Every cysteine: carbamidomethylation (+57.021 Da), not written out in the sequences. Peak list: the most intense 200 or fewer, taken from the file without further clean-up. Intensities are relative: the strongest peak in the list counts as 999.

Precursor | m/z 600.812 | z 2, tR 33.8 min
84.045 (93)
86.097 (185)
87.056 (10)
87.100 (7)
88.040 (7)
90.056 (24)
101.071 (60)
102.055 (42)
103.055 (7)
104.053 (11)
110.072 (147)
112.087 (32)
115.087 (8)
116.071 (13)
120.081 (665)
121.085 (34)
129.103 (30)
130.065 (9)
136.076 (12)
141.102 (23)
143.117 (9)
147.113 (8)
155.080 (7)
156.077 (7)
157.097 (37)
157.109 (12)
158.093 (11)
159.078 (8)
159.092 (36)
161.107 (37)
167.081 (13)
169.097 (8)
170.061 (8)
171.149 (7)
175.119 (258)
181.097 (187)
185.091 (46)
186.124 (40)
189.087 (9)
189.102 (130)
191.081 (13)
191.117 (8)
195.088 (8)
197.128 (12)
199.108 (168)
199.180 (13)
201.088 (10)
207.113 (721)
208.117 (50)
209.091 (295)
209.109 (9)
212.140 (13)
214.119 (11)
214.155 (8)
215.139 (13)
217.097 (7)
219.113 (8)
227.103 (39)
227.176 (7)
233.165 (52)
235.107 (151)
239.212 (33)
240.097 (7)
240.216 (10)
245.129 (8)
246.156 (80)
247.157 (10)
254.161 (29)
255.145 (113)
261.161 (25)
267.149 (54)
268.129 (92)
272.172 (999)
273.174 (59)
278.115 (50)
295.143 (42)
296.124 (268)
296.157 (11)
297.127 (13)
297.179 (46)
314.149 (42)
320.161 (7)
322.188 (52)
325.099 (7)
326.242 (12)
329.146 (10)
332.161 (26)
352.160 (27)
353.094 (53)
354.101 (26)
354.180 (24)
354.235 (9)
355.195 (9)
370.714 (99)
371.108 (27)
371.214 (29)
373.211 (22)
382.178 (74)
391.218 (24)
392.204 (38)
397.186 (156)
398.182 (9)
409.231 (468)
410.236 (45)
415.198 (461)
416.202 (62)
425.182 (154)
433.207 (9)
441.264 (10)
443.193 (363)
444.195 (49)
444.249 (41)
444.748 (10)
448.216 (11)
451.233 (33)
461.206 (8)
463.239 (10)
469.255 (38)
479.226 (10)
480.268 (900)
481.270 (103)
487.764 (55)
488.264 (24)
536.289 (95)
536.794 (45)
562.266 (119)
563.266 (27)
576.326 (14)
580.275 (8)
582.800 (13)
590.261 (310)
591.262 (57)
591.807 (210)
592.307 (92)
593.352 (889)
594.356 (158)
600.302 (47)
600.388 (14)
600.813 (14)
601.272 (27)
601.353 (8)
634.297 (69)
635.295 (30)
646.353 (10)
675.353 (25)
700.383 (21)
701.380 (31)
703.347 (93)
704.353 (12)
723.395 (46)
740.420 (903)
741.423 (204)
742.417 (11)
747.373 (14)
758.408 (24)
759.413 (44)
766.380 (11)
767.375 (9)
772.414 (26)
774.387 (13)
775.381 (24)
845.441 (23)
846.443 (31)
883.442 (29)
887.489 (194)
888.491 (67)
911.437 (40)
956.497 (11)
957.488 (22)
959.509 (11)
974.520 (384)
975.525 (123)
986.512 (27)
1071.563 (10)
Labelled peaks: 84.045 [Imm-E-H2O], 86.097 [Imm-L/I], 87.100 [Imm-L/I isotope], 102.055 [a1], 110.072 [Imm-H], 112.087 [Imm-R-NH3], 120.081 [Imm-F], 121.085 [Imm-F isotope], 157.097 [internal PS-CO], 157.109 [y1-H2O], 158.093 [y1-NH3], 167.081 [internal PS-H2O], 175.119 [y1], 185.091 [internal PS], 199.108 [a2], 207.113 [internal SF-CO], 208.117 [internal SF-CO isotope], 209.091 [b2-H2O], 217.097 [internal SF-H2O], 227.103 [b2], 233.165 [internal FL-CO], 235.107 [internal SF], 254.161 [y2-H2O], 255.145 [y2-NH3], 261.161 [internal FL], 267.149 [internal FF-CO], 272.172 [y2], 273.174 [y2 isotope], 295.143 [internal FF], 296.124 [b3-H2O], 297.127 [b3-H2O isotope], 297.179 [y5^2], 314.149 [internal PSF-H2O], 322.188 [internal LAH], 332.161 [internal PSF], 370.714 [y6^2], 371.214 [y6^2 isotope], 382.178 [internal SFF], 391.218 [y3-H2O], 392.204 [y3-NH3], 409.231 [y3], 410.236 [y3 isotope], 433.207 [a4], 443.193 [b4-H2O], 444.195 [b4-H2O isotope], 444.249 [y7^2], 444.748 [y7^2 isotope], 461.206 [b4], 463.239 [y4-NH3], 469.255 [internal FLAH], 479.226 [internal PSFF], 480.268 [y4], 481.270 [y4 isotope], 487.764 [y8^2], 488.264 [y8^2 isotope], 536.289 [y9^2], 536.794 [y9^2 isotope], 576.326 [y5-NH3], 590.261 [b5-H2O], 591.262 [b5-H2O isotope], 591.807 [p-H2O^2], 592.307 [p-H2O^2 isotope], 593.352 [y5], 594.356 [y5 isotope], 600.813 [p^2], 703.347 [b6-H2O], 704.353 [b6-H2O isotope], 723.395 [y6-NH3], 740.420 [y6], 741.423 [y6 isotope], 774.387 [b7-H2O], 887.489 [y7], 888.491 [y7 isotope], 911.437 [b8-H2O], 957.488 [y8-NH3], 974.520 [y8], 975.525 [y8 isotope]
Call: EPSFFLAHPR
Est. probability: 0.99
Alternatives: none
Molecular formula: C57H81N15O14
Calculated mass: 1199.6087 Da
Matched intensity: 79%
Cleavages seen: 9 of 9
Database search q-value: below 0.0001
Source protein: Cyclic nucleotide-binding domain protein (MXAN_6248, Q1CYZ6)
Position in protein: 339-348
Species: Myxococcus xanthus
Measured neutral mass: 1199.609 Da
Residues the ladder does not order: none

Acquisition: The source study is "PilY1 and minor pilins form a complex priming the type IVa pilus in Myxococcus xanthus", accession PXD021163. Biological source: Myxococcus xanthus DK 1622. Sample details: strain: DK1622 derivative. Enzymatic digestion was performed using trypsin. Instrument used: Q Exactive.